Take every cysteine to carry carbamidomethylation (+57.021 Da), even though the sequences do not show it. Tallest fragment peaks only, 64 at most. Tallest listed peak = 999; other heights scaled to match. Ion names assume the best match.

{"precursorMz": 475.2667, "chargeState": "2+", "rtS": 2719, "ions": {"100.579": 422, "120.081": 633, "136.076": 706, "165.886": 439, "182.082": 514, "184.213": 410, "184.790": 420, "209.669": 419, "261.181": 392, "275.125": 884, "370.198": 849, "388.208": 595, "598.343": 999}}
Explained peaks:
mz,ion
136.076,imm(Y)
182.082,y1+
275.125,b2+
370.198,b3-H2O+
388.208,b3+
598.343,b5+
Call: HHLPLVAY
Chance of being right: 0.98
Close rivals: nothing close
Formula: C46H68N12O10 | Monoisotopic mass: 948.5181 Da | Share of listed intensity explained: 59% | Bonds covered: 4 of 7 | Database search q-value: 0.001 | Precursor neutral mass: 948.519 Da | Specificity: one end was not made by the enzyme

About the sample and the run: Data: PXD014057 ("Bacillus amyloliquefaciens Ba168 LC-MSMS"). Material from Bacillus amyloliquefaciens was analysed. Recorded for this sample: strain: Ba168 (CGMCC 6462); material: culture supernatant proteins; medium: inorganic nitrogen medium (glucose, ammonium sulfate); time: 72 h; extract: ammonium sulfate precipitate, tryptic digest. Protease for the digest: trypsin. Instrument: Q Exactive.